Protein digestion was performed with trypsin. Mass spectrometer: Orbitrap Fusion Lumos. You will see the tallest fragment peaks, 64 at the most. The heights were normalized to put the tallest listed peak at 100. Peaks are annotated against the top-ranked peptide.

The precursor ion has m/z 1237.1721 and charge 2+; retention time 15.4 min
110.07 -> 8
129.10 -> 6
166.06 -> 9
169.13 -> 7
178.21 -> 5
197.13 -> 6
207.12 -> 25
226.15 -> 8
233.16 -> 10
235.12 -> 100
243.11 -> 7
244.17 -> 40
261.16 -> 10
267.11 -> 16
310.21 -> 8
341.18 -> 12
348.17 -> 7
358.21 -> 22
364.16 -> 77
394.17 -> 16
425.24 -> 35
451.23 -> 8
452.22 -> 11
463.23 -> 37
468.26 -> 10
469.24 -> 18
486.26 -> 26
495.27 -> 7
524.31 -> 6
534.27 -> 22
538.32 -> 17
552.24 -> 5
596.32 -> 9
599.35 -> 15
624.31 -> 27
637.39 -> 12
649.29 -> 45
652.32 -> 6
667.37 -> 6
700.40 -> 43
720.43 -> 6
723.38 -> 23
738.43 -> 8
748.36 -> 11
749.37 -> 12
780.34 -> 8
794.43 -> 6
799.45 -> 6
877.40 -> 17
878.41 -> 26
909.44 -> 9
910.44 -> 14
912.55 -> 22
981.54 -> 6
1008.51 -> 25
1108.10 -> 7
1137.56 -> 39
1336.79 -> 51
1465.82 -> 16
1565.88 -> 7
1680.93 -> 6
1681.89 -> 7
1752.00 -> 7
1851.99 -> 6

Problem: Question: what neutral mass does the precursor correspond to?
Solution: Neutral mass = 2 × (m/z − 1.00728) = 2472.330 Da.

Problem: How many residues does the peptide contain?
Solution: It has 22 residues.

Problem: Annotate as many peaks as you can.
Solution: 110.07 immonium H, 129.10 y1-H2O, 226.15 y2-H2O, 233.16 a2, 244.17 y2, 261.16 b2, 310.21 internal PVL, 341.18 y3-NH3, 358.21 b3, 364.16 internal PHE, 425.24 internal VEPV, 463.23 internal PHEV, 469.24 y4-NH3, 486.26 y4, 495.27 b4, 534.27 internal PHEVA, 538.32 internal PVLDL, 596.32 a5, 599.35 y5, 624.31 b5, 637.39 internal PVLDLV, 649.29 internal PHEVAD, 700.40 y6, 723.38 b6, 794.43 b7, 909.44 b8, 912.55 y8, 1008.51 b9, 1137.56 b10, 1336.79 y12, 1465.82 y13

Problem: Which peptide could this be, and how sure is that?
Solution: LFPHEVADVEPVLDLVTIQNPK (99%)

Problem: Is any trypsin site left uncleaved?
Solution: No, none.

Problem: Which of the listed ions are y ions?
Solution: y2, y4, y5, y6, y8, y12 and y13.

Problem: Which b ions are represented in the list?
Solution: b2, b3, b4, b5, b6, b7, b8, b9 and b10.